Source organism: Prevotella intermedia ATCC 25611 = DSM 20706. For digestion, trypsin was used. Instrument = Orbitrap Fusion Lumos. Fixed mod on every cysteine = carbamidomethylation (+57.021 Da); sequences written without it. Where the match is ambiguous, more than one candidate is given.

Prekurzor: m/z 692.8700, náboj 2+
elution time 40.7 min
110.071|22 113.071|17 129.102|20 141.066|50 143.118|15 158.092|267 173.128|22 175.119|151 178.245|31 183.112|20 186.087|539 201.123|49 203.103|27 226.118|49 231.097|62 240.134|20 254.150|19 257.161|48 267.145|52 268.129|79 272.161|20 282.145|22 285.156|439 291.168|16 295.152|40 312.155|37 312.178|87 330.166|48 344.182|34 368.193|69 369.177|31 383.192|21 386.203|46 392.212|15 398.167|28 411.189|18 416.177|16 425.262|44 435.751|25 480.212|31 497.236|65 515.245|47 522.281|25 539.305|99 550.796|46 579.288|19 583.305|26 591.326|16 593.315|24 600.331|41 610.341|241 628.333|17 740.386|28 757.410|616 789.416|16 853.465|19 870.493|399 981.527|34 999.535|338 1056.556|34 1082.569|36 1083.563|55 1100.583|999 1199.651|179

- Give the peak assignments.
  175.119: y1 +R | 312.178: y2 +H | 425.262: y3 +I | 539.305: y4 +N | 610.341: y5 +A | 757.410: y6 +F | 870.493: y7 +I | 435.751: y7 2+ | 999.535: y8 +E | 1100.583: y9 +T | 550.796: y9 2+ | 1199.651: y10 +V | 600.331: y10 2+ | 186.087: b2 +NA | 285.156: b3 +V | 386.203: b4 +T | 515.245: b5 +E | 628.333: b6 +I | 295.152: y2-NH3 | 522.281: y4-NH3 | 593.315: y5-NH3 | 740.386: y6-NH3 | 853.465: y7-NH3 | 981.527: y8-H2O | 1082.569: y9-H2O | 1083.563: y9-NH3 | 591.326: y10-H2O 2+ | 267.145: b3-H2O | 268.129: b3-NH3 | 368.193: b4-H2O | 369.177: b4-NH3 | 497.236: b5-H2O | 158.092: a2 | 257.161: a3 | 173.128: int VT-CO | 183.112: int VT-H2O | 201.123: int VT | 203.103: int TE-CO | 231.097: int TE | 254.150: int AVT-H2O | 272.161: int AVT | 312.155: int VTE-H2O | 330.166: int VTE | 344.182: int TEI | 110.071: immonium H

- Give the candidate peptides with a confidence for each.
  NAVTEIFANIHR
P(correct): 99%

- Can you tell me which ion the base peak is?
  m/z 1100.583: y9, the last 9 residues (TEIFANIHR), charge 1+.

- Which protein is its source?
  Amidophosphoribosyltransferase (CUB97_01810, A0A2M8M7E1), residues 77 to 88 (shared; other genes: 13).

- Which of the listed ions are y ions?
  y1, y2, y3, y4, y5, y6, y7, y8, y9 and y10.

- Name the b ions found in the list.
  b2, b3, b4, b5 and b6.